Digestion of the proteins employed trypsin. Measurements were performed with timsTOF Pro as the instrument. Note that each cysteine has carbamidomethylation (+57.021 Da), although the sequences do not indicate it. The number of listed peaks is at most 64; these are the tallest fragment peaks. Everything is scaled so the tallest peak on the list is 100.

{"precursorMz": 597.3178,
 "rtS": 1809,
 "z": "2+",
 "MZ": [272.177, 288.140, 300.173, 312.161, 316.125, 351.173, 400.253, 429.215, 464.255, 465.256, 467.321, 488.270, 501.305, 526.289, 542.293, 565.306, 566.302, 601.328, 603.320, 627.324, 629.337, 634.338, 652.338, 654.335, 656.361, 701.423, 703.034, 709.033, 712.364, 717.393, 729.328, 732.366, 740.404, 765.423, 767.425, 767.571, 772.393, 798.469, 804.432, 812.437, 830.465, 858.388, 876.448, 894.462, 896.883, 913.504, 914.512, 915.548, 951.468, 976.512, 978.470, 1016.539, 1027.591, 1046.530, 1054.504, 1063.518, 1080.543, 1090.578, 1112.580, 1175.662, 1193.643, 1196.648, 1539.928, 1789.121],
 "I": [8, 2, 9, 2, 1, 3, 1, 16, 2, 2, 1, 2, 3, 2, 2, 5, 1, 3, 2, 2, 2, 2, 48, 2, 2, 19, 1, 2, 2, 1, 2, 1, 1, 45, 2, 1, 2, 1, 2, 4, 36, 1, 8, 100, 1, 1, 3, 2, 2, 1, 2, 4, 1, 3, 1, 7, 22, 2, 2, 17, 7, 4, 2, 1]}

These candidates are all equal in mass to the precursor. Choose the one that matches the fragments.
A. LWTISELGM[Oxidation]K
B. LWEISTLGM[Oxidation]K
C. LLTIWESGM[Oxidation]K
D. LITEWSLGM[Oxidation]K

Candidate B, LWEISTLGM[Oxidation]K.

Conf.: 99%
Fragment assignments: {"272.177": "a2", "300.173": "b2", "351.173": "y3", "429.215": "b3", "464.255": "y4", "501.305": "y5-CH4SO", "542.293": "b4", "565.306": "y5", "629.337": "b5", "634.338": "y6-H2O", "652.338": "y6", "701.423": "y7-CH4SO", "712.364": "b6-H2O", "765.423": "y7", "830.465": "y8-CH4SO", "876.448": "y8-H2O", "894.462": "y8", "1063.518": "y9-NH3", "1080.543": "y9"}